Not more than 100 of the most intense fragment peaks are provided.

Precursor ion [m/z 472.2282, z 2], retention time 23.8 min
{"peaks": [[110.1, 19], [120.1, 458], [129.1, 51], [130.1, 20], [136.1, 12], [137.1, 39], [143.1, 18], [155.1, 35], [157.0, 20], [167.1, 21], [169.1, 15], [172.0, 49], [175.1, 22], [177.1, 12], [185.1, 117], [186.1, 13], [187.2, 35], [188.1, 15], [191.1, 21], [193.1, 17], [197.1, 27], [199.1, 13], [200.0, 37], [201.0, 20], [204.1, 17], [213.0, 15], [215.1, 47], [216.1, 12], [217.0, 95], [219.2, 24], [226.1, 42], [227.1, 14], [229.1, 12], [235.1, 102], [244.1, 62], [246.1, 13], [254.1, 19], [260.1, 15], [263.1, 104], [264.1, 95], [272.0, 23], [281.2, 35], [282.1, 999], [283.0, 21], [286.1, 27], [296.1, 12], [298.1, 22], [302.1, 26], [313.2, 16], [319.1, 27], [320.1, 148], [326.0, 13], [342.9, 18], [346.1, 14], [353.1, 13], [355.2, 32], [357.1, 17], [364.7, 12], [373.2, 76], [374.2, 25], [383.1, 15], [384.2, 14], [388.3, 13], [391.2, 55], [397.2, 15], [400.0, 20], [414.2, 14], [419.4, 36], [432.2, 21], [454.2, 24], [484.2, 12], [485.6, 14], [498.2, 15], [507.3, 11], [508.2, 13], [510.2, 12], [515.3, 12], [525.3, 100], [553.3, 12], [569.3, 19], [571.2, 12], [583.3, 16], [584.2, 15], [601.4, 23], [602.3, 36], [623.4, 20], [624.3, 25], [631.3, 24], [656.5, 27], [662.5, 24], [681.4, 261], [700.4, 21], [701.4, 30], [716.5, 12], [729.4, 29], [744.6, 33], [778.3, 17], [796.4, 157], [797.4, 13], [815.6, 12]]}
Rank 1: FDGVQDPR(+10.01)
How sure: high, 99%
Elemental formula: C34[13C]6H60N8[15N]4O14 | Theoretical neutral mass: 942.4435 Da | Precursor error: -1.7 ppm | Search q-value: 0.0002 | Source protein: Membrane-associated progesterone receptor component 1 (PGRMC1, O00264) | Position in protein: 81-88 | Species: Homo sapiens | Observed mass: 942.442 Da
Assignments: 167.1 [y1-H2O] | 185.1 [y1] | 235.1 [a2] | 263.1 [b2] | 282.1 [y2] | 302.1 [b3-H2O] | 320.1 [b3] | 525.3 [y4] | 624.3 [y5] | 681.4 [y6] | 796.4 [y7] | 797.4 [y7 iso1]

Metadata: This sample is of Homo sapiens origin. Experimental condition: strain: HEK293 Flp-In T-REx; material: whole cell lysate; medium: SILAC DMEM high glucose with 10% dialyzed FBS; time: 72 h after siRNA transfection; silac mix: TRABD siRNA versus non-targeting siRNA. The proteins had been digested by trypsin. The mass spectrometer used was Orbitrap Ascend, with HCD as the fragmentation method. The fragment scans are low resolution (about ±0.5 m/z).